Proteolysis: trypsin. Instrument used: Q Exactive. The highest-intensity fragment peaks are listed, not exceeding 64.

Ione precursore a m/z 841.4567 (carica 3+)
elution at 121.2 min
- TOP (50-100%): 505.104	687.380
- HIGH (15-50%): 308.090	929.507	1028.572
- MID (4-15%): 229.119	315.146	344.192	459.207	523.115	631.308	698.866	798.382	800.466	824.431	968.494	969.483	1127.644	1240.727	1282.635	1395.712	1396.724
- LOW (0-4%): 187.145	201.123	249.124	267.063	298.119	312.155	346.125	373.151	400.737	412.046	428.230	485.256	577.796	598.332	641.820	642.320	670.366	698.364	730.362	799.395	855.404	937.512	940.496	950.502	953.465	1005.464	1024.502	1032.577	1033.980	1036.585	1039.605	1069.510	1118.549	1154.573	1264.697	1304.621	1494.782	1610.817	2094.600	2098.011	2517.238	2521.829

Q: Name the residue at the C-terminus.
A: Arginine, R.

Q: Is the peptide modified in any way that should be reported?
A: None.

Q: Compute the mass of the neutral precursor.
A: Mass (neutral) 2521.348 Da, computed as (m/z − 1.00728) × 3.

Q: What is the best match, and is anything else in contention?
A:
* LSEEPELGLWQIVVELPSQTVR, probability 0.99

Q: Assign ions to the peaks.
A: 201.123 (b2), 229.119 (int. VE), 312.155 (b3-H2O), 315.146 (int. WQ), 344.192 (y6^2+), 346.125 (int. SEE), 400.737 (y7^2+), 428.230 (int. LWQ), 459.207 (b4), 687.380 (y6), 798.382 (b7), 800.466 (y7), 855.404 (b8), 929.507 (y8), 940.496 (a9), 968.494 (b9), 1028.572 (y9), 1032.577 (y18^2+), 1127.644 (y10), 1154.573 (b10), 1240.727 (y11), 1282.635 (b11), 1395.712 (b12), 1396.724 (b12 isotope), 1494.782 (b13)

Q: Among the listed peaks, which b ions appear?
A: b2, b4, b7, b8, b9, b10, b11, b12 and b13.

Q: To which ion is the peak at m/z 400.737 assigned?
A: Peak at m/z 400.737, assigned y7^2+: the last 7 residues (LPSQTVR), charge 2+.

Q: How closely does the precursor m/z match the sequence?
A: Theoretical m/z = 841.4549, thus error = +2.2 ppm.